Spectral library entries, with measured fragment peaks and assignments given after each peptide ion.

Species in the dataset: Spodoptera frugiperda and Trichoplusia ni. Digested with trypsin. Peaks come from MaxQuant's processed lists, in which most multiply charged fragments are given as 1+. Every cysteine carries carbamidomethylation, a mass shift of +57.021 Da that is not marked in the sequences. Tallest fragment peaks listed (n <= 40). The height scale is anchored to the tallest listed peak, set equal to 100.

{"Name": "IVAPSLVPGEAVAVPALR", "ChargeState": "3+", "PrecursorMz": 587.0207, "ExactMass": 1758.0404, "moz": [120.0810, 120.7394, 136.0768, 169.6520, 170.4715, 175.1198, 185.1648, 213.1605, 224.0406, 226.4143, 269.0751, 284.1239, 300.5276, 316.0488, 323.2214, 454.7774, 456.2933, 555.3633, 626.3968, 646.3885, 693.8905, 725.4737, 796.5023, 951.6757, 960.7908, 1034.5688, 1079.6415, 1259.2480], "height": [7, 6, 8, 8, 8, 12, 12, 15, 9, 9, 10, 14, 9, 11, 11, 12, 58, 19, 100, 54, 11, 15, 19, 11, 12, 17, 33, 11], "ann": ["", "", "", "", "", "y1", "a2", "b2", "", "", "", "internal PGE", "", "", "", "", "y4", "y5", "y6", "y13++", "", "y7", "y8", "", "", "b11", "y11", ""]}
Posterior probability: 99%

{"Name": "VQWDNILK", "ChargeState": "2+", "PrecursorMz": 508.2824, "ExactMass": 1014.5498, "moz": [129.1020, 147.1134, 159.0918, 183.1117, 187.1068, 194.0806, 200.1384, 211.1079, 228.1111, 228.1347, 230.0780, 237.0352, 242.1876, 243.5862, 260.1976, 270.1257, 302.1132, 343.1617, 370.8235, 373.2810, 389.3637, 416.1560, 484.2247, 487.3254, 501.2456, 527.1872, 529.2405, 597.3096, 602.3517, 614.3350, 639.2906, 640.2776, 642.3251, 771.4075, 788.4307, 878.8132, 898.4789, 898.4894, 899.4624, 916.4944], "height": [2, 8, 2, 1, 1, 5, 5, 16, 2, 27, 2, 1, 1, 1, 11, 1, 5, 5, 1, 4, 1, 16, 2, 9, 9, 6, 11, 2, 14, 2, 2, 7, 2, 2, 100, 2, 23, 2, 23, 9], "ann": ["y1-H2O", "y1", "imm. W", "", "", "", "a2", "b2-NH3", "", "b2", "internal DN", "", "y2-H2O", "", "y2", "", "internal WD", "internal DNI", "", "y3", "", "internal WDN", "", "y4", "a4", "", "b4", "", "y5", "", "", "", "", "y6-NH3", "y6", "", "y7-H2O", "", "y7-NH3", "y7"]}
Posterior probability: 99%

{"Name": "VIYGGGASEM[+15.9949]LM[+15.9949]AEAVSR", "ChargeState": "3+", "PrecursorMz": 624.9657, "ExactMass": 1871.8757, "moz": [136.0759, 175.1197, 185.1652, 213.1602, 215.1149, 221.0928, 243.1093, 249.1609, 262.1511, 361.2211, 364.1173, 378.1755, 406.1733, 432.2567, 520.2534, 561.2996, 632.3367, 715.3749, 717.3400, 769.2742, 779.3723, 828.4570, 882.3777, 892.4600, 911.4970, 975.4967, 981.4402, 1039.4868, 1040.5161, 1104.5361, 1127.5635, 1168.5303, 1191.5695, 1255.5750, 1376.6476, 1433.6719, 1497.6725, 1532.7441, 1596.7332, 1660.7316], "height": [34, 7, 100, 45, 5, 7, 9, 5, 25, 15, 5, 8, 6, 40, 4, 33, 81, 37, 8, 9, 52, 27, 5, 31, 10, 20, 8, 12, 12, 13, 12, 12, 23, 23, 10, 5, 5, 6, 19, 8], "ann": ["imm. Y", "y1", "a2", "b2", "", "internal YG", "internal GGGA", "", "y2", "y3", "internal SEM[+15.9949]", "", "", "y4", "y9++", "y5", "y6", "y7-CH4SO", "", "", "y7", "y8-CH4SO", "", "y8", "", "y9-CH4SO", "b10", "y9", "", "y10-CH4SO", "", "y10", "y11-CH4SO", "y11", "y14-CH4SO", "y15-CH4SO", "y15", "", "y16-CH4SO", "y16"]}
Posterior probability: 99%

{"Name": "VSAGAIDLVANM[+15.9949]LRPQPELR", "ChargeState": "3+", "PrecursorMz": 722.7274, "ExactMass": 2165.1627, "moz": [120.0805, 129.1025, 159.1131, 169.0970, 178.2377, 185.1646, 187.1085, 213.1601, 216.0978, 240.1334, 287.1360, 288.2037, 328.1871, 638.8610, 702.0319, 739.4141, 772.9347, 955.0257, 969.5384, 1002.0684, 1040.6503, 1083.6484, 1101.5624, 1198.6172, 1340.7042, 1439.7725, 1488.8674, 1552.8596, 1603.8925, 1667.8940, 1716.9784, 1780.9788, 1788.0271, 1845.0392, 1852.0096, 1910.0244, 1912.0750, 1916.0730, 1980.0743, 2067.0989], "height": [6, 13, 10, 12, 10, 23, 9, 10, 11, 6, 15, 15, 11, 13, 10, 10, 11, 19, 10, 29, 14, 18, 10, 52, 30, 16, 29, 39, 100, 100, 59, 76, 16, 52, 10, 31, 15, 47, 37, 32], "ann": ["", "", "a2", "b2-H2O", "", "internal LV-CO", "b2", "internal LV", "internal SAG", "b3-H2O", "internal SAGA", "y2", "internal DLV", "", "", "y6", "", "y17++", "", "", "", "", "", "", "y11", "y12", "y13-CH4SO", "y13", "y14-CH4SO", "y14", "y15-CH4SO", "y15", "y16-CH4SO", "y17-CH4SO", "y16", "", "", "y18-CH4SO", "y18", "y19"]}
Posterior probability: 99%

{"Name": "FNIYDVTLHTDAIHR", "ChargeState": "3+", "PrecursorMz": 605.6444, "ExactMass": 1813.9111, "moz": [120.0810, 121.4175, 123.5023, 126.4353, 128.2885, 129.1021, 136.0762, 143.9870, 168.2600, 175.1188, 215.1390, 217.0974, 218.1510, 234.1228, 245.0928, 262.1189, 279.0982, 288.2061, 316.1469, 330.1823, 416.2148, 470.2607, 481.1554, 496.3012, 532.7951, 581.8270, 611.3304, 639.3350, 712.3716, 724.4100, 777.3954, 777.9095, 834.4230, 849.4351, 962.5167, 1063.5525, 1064.5704, 1440.7216, 1583.9042], "height": [70, 4, 3, 3, 3, 6, 16, 3, 4, 16, 5, 20, 6, 6, 18, 73, 9, 5, 6, 16, 5, 9, 5, 23, 6, 10, 18, 41, 49, 10, 6, 24, 7, 74, 30, 16, 10, 100, 6], "ann": ["imm. F", "", "", "", "", "", "imm. Y", "", "", "y1", "internal TL", "", "", "a2", "b2-NH3", "b2", "internal YD", "", "", "", "y7-H2O++", "", "", "y4", "", "y10++", "y5", "y11++", "y6", "", "y13++", "", "y14++", "y7", "y8", "y9", "", "y12", ""]}
Posterior probability: 99%

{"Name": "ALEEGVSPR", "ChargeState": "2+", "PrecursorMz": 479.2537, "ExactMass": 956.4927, "moz": [120.0809, 129.1024, 136.0760, 147.1133, 157.1338, 159.1132, 175.1194, 185.1288, 195.0876, 213.0880, 215.1391, 223.1560, 231.0973, 241.0824, 243.1347, 251.1498, 255.1457, 259.0926, 272.1724, 314.1715, 342.1770, 359.2040, 369.1799, 437.2148, 458.2730, 464.2495, 515.2946, 520.2507, 538.2602, 551.2798, 626.3242, 644.3372, 699.4409, 704.3389, 714.3383, 719.3088, 755.3731, 771.3802, 773.3796, 801.3772], "height": [5, 6, 9, 5, 58, 3, 5, 32, 5, 2, 3, 4, 4, 5, 4, 5, 9, 4, 8, 7, 4, 30, 5, 2, 5, 5, 55, 2, 6, 12, 6, 61, 3, 5, 5, 2, 13, 7, 100, 3], "ann": ["", "", "", "", "a2", "", "y1", "b2", "", "", "internal LE-CO", "", "internal EE-CO", "internal EE-H2O", "internal LE", "", "y2-NH3", "internal EE", "y2", "b3", "y3-NH3", "y3", "", "", "y4", "", "y5", "", "", "", "y6-H2O", "y6", "", "", "", "", "y7-H2O", "", "y7", ""]}
Posterior probability: 99%